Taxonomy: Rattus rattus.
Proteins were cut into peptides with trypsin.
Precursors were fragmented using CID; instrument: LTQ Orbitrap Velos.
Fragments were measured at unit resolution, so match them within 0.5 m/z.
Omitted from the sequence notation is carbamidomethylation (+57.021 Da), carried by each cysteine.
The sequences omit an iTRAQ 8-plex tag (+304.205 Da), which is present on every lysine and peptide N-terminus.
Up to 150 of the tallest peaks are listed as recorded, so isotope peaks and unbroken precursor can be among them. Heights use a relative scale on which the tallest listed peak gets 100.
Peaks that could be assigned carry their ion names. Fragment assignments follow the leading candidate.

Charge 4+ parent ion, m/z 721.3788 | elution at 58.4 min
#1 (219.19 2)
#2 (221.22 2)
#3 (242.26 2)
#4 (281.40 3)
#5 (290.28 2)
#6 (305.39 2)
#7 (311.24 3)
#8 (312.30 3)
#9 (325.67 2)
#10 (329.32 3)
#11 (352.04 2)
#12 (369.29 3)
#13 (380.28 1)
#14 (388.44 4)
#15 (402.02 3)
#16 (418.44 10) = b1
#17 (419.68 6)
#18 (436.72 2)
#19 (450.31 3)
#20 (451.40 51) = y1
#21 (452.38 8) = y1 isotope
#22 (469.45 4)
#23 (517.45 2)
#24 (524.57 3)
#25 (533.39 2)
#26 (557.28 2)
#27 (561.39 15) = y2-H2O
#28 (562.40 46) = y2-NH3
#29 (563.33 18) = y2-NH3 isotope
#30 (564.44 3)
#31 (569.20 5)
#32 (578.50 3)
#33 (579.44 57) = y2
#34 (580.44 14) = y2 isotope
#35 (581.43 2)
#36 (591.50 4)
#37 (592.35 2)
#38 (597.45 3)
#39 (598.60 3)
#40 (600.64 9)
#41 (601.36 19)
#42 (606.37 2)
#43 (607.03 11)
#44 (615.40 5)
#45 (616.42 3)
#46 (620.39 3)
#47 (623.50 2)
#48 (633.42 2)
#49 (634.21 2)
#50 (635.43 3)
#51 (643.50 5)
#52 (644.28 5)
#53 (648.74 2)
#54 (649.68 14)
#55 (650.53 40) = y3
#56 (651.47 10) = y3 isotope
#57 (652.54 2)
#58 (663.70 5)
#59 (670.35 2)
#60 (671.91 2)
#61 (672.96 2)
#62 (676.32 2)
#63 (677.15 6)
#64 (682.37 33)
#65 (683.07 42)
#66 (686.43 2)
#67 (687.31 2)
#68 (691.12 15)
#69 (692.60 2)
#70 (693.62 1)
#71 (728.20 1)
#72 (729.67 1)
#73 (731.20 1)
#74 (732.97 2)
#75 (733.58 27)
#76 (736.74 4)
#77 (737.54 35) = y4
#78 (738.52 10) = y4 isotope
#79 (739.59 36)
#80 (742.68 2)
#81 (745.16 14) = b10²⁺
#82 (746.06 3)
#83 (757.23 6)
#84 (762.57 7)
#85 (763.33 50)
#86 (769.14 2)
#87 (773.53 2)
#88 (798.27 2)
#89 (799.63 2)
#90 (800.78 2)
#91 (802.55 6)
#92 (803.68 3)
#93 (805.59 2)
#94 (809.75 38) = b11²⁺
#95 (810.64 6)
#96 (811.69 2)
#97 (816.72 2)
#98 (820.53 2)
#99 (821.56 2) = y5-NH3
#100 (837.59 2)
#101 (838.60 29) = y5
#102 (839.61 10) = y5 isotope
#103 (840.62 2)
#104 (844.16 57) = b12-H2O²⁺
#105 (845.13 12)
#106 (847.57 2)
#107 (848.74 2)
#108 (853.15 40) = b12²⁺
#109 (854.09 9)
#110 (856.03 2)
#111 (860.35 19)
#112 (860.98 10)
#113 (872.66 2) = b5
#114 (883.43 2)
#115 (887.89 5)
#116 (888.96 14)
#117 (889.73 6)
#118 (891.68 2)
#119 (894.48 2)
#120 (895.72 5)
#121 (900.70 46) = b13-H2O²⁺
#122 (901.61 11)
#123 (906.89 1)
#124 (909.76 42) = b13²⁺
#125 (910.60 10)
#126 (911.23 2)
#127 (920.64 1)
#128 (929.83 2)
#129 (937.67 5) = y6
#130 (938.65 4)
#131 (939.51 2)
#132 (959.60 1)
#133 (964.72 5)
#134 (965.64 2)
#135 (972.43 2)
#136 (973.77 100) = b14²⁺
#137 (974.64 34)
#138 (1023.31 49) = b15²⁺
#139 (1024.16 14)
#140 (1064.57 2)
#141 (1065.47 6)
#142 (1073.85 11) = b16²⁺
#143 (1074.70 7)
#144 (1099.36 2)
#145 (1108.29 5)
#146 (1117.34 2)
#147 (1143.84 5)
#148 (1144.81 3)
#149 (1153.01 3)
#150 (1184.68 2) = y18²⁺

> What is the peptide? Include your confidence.
IPEEVSDHNYESIQVTSAQK - 0.99

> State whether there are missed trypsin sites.
None.

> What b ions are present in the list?
b1, b5, b10, b11, b12, b13, b14, b15 and b16.

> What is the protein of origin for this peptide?
Delta(3,5)-Delta(2,4)-dienoyl-CoA isomerase, mitochondrial (Ech1, Q62651, Rattus norvegicus), residues 45 to 64.